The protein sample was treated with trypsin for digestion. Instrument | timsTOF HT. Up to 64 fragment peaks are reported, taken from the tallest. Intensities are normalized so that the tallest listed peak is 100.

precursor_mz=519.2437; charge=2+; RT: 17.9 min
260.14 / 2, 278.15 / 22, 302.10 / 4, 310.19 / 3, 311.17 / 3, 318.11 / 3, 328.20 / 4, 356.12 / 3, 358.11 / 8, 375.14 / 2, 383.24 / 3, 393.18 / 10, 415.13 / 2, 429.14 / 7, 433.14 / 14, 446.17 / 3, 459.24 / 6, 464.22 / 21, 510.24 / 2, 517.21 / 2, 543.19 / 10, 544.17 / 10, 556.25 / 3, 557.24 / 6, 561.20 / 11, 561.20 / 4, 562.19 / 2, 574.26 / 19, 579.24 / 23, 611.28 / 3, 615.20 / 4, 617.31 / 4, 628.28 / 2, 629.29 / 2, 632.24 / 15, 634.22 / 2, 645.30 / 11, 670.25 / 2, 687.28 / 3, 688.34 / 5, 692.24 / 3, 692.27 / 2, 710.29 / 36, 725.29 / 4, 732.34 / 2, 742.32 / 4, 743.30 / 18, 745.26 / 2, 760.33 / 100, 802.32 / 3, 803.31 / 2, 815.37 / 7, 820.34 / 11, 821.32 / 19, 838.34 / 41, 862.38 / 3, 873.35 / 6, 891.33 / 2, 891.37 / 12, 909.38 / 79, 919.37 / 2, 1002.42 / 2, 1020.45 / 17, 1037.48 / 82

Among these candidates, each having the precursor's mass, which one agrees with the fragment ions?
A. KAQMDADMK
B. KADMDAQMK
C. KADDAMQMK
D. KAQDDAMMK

Final answer: A, KAQMDADMK.

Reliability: secure, 99%
Peak assignments:
y2-H2O	260.14
y2	278.15
internal DAD	302.10
b3-H2O	310.19
b3-NH3	311.17
internal MDA	318.11
b3	328.20
internal QMD	375.14
y3	393.18
internal MDAD	433.14
internal AQMD	446.17
b4	459.24
y4	464.22
b5-H2O	556.25
b5-NH3	557.24
b5	574.26
y5	579.24
a6	617.31
b6-NH3	628.28
b6	645.30
y6-H2O	692.27
y6	710.29
a7	732.34
b7-H2O	742.32
b7-NH3	743.30
b7	760.33
y7-H2O	820.34
y7-NH3	821.32
y7	838.34
b8	891.37
y8	909.38
precursor	1037.48